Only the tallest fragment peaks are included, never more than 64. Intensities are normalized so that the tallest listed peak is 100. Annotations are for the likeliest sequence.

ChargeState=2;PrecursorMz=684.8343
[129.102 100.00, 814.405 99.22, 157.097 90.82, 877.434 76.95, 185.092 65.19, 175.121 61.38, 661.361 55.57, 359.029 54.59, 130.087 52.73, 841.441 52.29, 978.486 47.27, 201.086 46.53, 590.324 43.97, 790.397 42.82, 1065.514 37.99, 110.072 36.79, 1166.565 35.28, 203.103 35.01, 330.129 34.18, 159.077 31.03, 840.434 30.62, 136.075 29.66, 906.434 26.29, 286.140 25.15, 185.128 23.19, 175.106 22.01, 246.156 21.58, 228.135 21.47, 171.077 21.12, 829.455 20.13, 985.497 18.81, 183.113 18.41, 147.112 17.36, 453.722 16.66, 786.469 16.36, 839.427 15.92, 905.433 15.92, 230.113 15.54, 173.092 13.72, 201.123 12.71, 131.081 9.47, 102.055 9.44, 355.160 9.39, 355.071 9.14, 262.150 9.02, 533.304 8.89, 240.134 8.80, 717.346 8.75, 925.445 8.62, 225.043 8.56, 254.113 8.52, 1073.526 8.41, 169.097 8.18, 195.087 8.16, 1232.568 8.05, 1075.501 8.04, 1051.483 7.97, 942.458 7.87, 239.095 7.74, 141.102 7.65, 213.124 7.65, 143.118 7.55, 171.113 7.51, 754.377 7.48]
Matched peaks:
- 175.121: y1
- 262.150: y2
- 533.304: y5
- 590.324: y6
- 661.361: y7
- 790.397: y8
- 877.434: y9
- 978.486: y10
- 1065.514: y11
- 1166.565: y12
- 203.103: b2
- 185.092: b2-H2O
- 286.140: b3-H2O
- 175.106: a2
- 102.055: imm. E
Possible identities:
- TTTSTSEAGSLASR (very strong)
PTMs: none
Chemical formula: C53H93N17O25
Calculated mass: 1367.6529 Da
Error: +0.9 ppm
Explained intensity: 34%
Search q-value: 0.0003
Protein match: Uncharacterized protein (PHATRDRAFT_48485, B7G7B1)
Location: 77-90

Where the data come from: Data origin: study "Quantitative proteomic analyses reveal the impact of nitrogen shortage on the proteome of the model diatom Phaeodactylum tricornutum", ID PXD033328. Sample: Phaeodactylum tricornutum. Sample details: strain: Pt1 CCMP2561; material: cells; time: 7 days. enzyme=trypsin. Recorded with HCD fragmentation (instrument: Q Exactive HF).